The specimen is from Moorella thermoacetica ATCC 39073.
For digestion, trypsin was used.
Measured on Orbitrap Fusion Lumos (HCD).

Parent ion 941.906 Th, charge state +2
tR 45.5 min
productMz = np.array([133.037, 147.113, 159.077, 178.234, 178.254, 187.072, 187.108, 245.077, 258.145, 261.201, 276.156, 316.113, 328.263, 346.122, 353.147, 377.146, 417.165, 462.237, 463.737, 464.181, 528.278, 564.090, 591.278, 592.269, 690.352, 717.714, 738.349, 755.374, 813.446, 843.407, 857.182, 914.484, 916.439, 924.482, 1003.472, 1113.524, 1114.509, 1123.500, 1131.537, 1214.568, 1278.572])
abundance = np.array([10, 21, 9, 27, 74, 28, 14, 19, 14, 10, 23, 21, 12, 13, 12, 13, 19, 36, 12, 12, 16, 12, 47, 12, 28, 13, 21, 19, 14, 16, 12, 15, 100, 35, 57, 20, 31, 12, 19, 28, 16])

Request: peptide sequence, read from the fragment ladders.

Neutral mass 1881.797 Da (precursor m/z 941.906, 2+).

y series, C-terminal residue first, counted from water plus a proton (19.018):
y1 147.113: +128.095 = K
y2 276.156: +129.043 = E
y3 462.237: +186.081 = W
y4 591.278: +129.041 = E
y5 690.352: +99.074 = V
y7 916.439: +226.087 = a gap consistent with E + P
y8 1003.472: +87.033 = S
y9 1131.537: +128.065 = Q
y10 1278.572: +147.035 = M(+15.99)
From the last y ion up to MH+: 604.23 = a gap that this step does not resolve

The b-ion series, read from the N-terminus, with a start of 1.007 (one proton):
b? 187.072: +186.065 = a gap consistent with W, or A + D, or E + G
b? 316.113: +129.041 = E
b? 417.165: +101.052 = T

The complement of y 1278.572 lies 188.08 from b 417.165: a gap consistent with G + M, or S + T

That gives [186.065]ET[188.08]M(+15.99)QS[226.087]VEWEK; these steps do not settle the rest.

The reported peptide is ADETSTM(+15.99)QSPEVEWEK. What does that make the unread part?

Gap 186.065 -> AD (186.064)
Gap 188.08 -> ST (188.080)
Gap 226.087 -> PE (226.095)
The peptide's calculated mass is 1881.794 Da.

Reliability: 99%
Marked peaks:
y7+: 916.439
y8+: 1003.472
y4+: 591.278
y3+: 462.237
y9-NH3+: 1114.509
y5+: 690.352
b2+: 187.072
y10-CH4SO+: 1214.568
y2+: 276.156
y1+: 147.113
b3+: 316.113
y9-H2O+: 1113.524
b4+: 417.165
int. DE: 245.077
y9+: 1131.537
y10+: 1278.572
y2-H2O+: 258.145
int. STM(+15.99)Q: 464.181
a2+: 159.077